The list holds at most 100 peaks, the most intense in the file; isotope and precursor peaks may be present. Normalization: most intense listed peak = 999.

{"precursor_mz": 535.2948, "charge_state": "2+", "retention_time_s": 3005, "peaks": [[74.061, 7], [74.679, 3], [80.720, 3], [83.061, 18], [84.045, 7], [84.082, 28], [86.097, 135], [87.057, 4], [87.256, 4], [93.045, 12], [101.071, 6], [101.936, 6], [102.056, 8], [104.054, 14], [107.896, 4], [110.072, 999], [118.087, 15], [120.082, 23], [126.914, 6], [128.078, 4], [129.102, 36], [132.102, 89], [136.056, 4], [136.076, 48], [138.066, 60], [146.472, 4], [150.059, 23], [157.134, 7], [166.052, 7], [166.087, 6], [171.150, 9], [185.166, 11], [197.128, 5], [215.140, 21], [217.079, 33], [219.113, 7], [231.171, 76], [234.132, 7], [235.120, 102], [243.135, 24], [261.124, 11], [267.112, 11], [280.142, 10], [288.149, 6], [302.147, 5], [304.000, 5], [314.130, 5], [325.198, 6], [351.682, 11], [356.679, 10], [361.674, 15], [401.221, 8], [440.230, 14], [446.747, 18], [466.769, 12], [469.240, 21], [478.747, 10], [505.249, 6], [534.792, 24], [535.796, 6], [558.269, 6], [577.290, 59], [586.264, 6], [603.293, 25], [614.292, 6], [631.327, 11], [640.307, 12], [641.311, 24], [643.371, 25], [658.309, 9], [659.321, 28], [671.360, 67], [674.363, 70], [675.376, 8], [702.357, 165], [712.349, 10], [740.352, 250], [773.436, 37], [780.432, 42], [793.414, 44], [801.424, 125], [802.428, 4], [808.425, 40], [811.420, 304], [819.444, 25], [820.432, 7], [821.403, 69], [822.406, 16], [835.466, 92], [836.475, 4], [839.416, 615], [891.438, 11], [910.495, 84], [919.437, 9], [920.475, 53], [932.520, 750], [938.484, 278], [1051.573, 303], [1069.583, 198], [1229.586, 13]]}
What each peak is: y1 +L 132.102, y2 +V 231.171, y7 835.466, y8 +P 932.520, y8++ 466.769, b2 +HP 235.120, b5 +ARD 577.290, b6 +Y 740.352, b7 +V 839.416, b8 +V 938.484, b3-H2O 288.149, b5-H2O++ 280.142, b6-H2O++ 361.674, b7-H2O 821.403, b8-H2O 920.475, a7 811.420, a8 910.495, p 1069.583, int PAR 325.198, int PARD 440.230, int PARDY 603.293, int PARDYV 702.357, imm L/I 86.097, imm H 110.072, imm Y 136.076, b7-H2O isotope 822.406, y7 isotope 836.475
Top candidate: HPARDYVVL
Probability: 95%
Mods: none
Elemental formula: C49H76N14O13
Mass error: +3.2 ppm
Backbone bonds with an ion: 6 of 8
Protein: Rho GTPase-activating protein 7 (DLC1, Q96QB1)
Organism: Homo sapiens
Measured neutral mass: 1068.575 Da
Residues whose order the peaks leave open: A3-D5

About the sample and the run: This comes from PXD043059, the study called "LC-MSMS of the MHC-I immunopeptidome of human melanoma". The sample derives from Homo sapiens. Sample conditions: extract: MHC class I immunoprecipitated peptides. Prep note: protease digestion skipped. What were the spectra measured on? orbitrap.